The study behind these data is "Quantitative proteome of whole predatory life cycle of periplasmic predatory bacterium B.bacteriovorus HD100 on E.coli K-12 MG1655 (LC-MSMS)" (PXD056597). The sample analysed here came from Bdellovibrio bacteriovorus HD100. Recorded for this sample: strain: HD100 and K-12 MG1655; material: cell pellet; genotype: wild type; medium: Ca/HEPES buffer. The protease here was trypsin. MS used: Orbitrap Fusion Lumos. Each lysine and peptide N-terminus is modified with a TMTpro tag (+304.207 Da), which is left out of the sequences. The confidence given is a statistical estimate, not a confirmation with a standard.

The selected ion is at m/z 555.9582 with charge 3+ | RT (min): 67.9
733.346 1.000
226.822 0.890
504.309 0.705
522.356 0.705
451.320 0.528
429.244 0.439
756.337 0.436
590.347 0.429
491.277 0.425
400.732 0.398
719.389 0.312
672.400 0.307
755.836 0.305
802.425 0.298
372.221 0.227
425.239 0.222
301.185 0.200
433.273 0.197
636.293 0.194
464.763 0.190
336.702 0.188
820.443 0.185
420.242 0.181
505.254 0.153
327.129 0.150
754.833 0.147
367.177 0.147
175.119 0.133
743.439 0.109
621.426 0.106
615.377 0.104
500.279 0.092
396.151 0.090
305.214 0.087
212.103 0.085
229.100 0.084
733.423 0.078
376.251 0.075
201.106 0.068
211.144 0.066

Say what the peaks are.
175.12 y1, 505.25 y4, 636.29 y5, 733.35 y6, 367.18 y6²⁺, 420.24 b1, 491.28 b2, 590.35 b3, 719.39 b4, 820.44 b5, 802.43 b5-H2O, 305.21 whole tag

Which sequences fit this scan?
1) DAVETLPMMAQR [0.99]
Probably mixed in: GAAPAAGGAAAGGMPLVDPNDSVAK (5+), giving 433.27 b2, 451.32 y1, 504.31 b3, 522.36 y2, 621.43 y3, 672.40 b5, 743.44 b6